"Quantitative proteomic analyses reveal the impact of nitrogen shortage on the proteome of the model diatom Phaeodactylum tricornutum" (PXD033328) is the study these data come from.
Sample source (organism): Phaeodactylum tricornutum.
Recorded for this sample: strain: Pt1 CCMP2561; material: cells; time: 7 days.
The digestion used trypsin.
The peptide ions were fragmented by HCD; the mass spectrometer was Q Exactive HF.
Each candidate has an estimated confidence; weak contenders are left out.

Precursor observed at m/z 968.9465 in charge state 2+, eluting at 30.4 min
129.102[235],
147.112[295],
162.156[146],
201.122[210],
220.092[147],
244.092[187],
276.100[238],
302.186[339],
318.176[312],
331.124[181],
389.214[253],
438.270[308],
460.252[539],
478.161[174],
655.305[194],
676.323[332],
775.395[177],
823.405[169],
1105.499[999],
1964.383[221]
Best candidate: ISDQM[Oxidation]QINTDVTDAAGNK (prob. 0.90)
Monoisotopic mass: 1935.8844 Da
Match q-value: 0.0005
Protein match: ABC transporter domain-containing protein (PHATRDRAFT_27838, B7G0T6)
Position in protein: 977-994
Organism: Phaeodactylum tricornutum
Precursor neutral mass: 1935.878 Da
Fragment matches: {"129.102": "y(1)-H2O", "147.112": "y(1)", "201.122": "b(2)", "244.092": "int. DQ", "276.100": "int. QM[Oxidation]", "318.176": "y(3)", "331.124": "int. SDQ", "389.214": "y(4)", "460.252": "y(5)", "478.161": "int. SDQM[Oxidation]", "655.305": "b(6)-CH4SO", "676.323": "y(7)", "775.395": "y(8)", "1105.499": "y(11)"}